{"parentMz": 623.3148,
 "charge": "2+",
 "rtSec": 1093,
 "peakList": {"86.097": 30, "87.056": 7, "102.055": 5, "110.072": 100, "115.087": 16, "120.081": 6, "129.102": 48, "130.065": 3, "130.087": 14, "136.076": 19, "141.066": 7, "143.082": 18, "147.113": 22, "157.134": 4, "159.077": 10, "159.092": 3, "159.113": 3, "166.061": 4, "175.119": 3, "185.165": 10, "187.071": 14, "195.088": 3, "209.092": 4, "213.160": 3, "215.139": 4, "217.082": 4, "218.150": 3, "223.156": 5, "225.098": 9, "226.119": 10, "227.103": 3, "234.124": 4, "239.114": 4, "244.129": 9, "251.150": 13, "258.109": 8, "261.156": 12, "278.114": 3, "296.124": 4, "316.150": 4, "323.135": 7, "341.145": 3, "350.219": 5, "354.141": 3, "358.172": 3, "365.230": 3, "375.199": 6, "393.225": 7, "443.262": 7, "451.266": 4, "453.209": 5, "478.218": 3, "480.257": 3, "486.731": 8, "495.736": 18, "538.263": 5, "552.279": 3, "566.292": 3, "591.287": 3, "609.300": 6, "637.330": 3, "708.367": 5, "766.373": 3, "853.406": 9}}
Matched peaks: immonium L/I 86.097 | immonium N 87.056 | immonium E 102.055 | immonium H 110.072 | a1 115.087 | y1-H2O 129.102 | y1-NH3 130.087 | immonium Y 136.076 | b1 143.082 | y1 147.113 | SE internal 217.082 | LH-CO internal 223.156 | HS internal 225.098 | y2-NH3 244.129 | LH internal 251.150 | y2 261.156 | YN internal 278.114 | SEV internal 316.150 | HSE internal 354.141 | y3-NH3 358.172 | a3 365.230 | y3 375.199 | b3 393.225 | HSEV internal 453.209 | b4 480.257 | y8-H2O(2+) 486.731 | y8(2+) 495.736 | y4 538.263 | y9(2+) 552.279 | b5-H2O 591.287 | b5 609.300 | y5 637.330 | b6 708.367 | y6 766.373 | y7 853.406
Leading candidate: (+43.01)-VLHSEVYNNK
P(correct): 90%
Modifications: carbamylation on the N-terminus
Formula: C54H84N16O18
Theoretical neutral mass: 1244.6150 Da
Measured neutral mass: 1244.615 Da
Order not fixed by the main ion series: none

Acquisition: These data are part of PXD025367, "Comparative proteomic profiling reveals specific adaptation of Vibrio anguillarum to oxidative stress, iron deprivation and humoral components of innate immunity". Sample conditions: organism: Vibrio anguillarum. enzyme=trypsin. The peptide ions were fragmented by HCD; the mass spectrometer was Q Exactive.